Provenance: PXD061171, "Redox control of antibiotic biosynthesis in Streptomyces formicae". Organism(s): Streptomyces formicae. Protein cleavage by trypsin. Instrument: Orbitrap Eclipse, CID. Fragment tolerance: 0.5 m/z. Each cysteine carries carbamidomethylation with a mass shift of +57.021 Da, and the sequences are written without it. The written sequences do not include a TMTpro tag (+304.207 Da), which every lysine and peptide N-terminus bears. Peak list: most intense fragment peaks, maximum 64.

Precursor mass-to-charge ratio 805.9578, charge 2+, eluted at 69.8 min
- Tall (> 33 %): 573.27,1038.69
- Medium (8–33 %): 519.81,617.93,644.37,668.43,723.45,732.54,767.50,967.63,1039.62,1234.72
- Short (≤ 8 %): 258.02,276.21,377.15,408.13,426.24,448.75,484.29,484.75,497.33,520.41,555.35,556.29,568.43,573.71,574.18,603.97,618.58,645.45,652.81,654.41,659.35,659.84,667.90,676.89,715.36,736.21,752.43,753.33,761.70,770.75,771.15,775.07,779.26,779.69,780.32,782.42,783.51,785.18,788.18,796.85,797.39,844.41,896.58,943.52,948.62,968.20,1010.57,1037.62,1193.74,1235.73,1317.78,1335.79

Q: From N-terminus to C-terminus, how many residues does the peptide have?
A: Length: 12 residues.

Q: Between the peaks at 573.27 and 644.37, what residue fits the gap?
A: Between the peaks lies a gap of 71.10, matching alanine (A), for which the residue mass is 71.04.

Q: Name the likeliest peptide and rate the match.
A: LHLVEAAPVTQE
Assignment confidence: 0.99

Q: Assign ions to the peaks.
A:
* 377.15 = y3
* 484.29 = b6(2+)
* 519.81 = b7(2+)
* 555.35 = b2
* 568.43 = b8(2+)
* 573.27 = y5
* 617.93 = b9(2+)
* 644.37 = y6
* 645.45 = y6 iso1
* 668.43 = b3
* 723.45 = b11-H2O(2+)
* 732.54 = b11(2+)
* 767.50 = b4
* 796.85 = p-H2O(2+)
* 844.41 = y8
* 896.58 = b5
* 967.63 = b6
* 1038.69 = b7
* 1039.62 = b7 iso1
* 1234.72 = b9
* 1235.73 = b9 iso1
* 1317.78 = b10-H2O
* 1335.79 = b10

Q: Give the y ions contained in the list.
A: y3, y5, y6 and y8.

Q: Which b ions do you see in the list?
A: b2, b3, b4, b5, b6, b7, b8, b9, b10 and b11.

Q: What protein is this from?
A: O-methyltransferase (KY5_6675, A0A291QJR9), residues 330 to 341.

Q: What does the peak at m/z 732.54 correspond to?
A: At m/z 732.54: b11(2+), corresponding to the first 11 residues (LHLVEAAPVTQ), charge 2+.